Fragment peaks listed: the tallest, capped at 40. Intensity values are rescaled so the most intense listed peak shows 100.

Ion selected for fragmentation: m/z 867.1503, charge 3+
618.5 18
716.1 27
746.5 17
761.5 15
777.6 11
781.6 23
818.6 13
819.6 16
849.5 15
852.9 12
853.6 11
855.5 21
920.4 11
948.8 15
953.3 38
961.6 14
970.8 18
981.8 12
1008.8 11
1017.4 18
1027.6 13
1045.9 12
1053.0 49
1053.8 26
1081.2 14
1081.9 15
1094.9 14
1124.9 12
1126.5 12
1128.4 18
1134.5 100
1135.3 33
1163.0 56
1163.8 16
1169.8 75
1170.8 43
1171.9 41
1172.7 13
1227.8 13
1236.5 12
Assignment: (cam)-FKYAQSLNVNAHPVIVGPITFVK
Assignment confidence: speculative, 30%
Could also be: FK(cam)YAQSLNVNAHPVIVGPITFVK [speculative, 5%]
Observed mass: 2598.429 Da
Identified fragments (best match): [(1134.5, "y(21)++"), (1169.8, "y(11)"), (1053.0, "y(20)++"), (1170.8, "y(11) isotope"), (953.3, "y(18)++"), (716.1, "b(12)++"), (1017.4, "y(19)++"), (746.5, "y(14)++"), (948.8, "b(17)++"), (761.5, "y(7)"), (818.6, "b(22)+++"), (852.9, "y(16)++"), (920.4, "b(16)++")]

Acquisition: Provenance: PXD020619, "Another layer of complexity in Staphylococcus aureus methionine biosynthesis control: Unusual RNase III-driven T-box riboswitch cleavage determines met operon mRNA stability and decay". Sample origin: Staphylococcus aureus subsp. aureus str. Newman. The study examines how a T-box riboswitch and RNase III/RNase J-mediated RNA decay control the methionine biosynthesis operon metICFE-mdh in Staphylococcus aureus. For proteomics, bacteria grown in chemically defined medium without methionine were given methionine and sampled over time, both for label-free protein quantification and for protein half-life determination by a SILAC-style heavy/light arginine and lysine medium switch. Cleavage enzyme: trypsin. Precursor fragmentation: CID. MS2 resolution: low (0.5 m/z tolerance).